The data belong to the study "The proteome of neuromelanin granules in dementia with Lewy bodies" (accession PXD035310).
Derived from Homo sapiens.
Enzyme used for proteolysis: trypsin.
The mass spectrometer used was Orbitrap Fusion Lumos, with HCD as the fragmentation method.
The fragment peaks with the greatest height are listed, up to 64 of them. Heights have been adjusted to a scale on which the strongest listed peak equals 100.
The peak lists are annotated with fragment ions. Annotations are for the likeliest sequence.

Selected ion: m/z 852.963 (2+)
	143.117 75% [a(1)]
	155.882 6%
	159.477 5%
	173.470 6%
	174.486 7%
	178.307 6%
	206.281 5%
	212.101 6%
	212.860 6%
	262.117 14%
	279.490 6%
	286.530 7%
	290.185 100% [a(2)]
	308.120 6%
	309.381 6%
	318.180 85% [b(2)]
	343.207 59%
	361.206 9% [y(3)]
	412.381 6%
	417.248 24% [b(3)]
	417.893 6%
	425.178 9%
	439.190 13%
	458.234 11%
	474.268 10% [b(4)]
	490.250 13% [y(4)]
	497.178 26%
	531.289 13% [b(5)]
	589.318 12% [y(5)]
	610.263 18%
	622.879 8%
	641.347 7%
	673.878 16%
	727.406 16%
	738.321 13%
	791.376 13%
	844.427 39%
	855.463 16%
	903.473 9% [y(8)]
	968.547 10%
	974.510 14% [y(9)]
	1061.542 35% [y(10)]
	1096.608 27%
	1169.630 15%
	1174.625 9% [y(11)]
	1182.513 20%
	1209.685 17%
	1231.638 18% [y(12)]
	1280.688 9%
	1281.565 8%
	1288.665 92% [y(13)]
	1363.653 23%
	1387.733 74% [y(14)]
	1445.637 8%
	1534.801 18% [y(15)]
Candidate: (cam)-IFVGGLSANTVVEDVK
Est. probability: 0.80
Next best: something unlisted [0.20]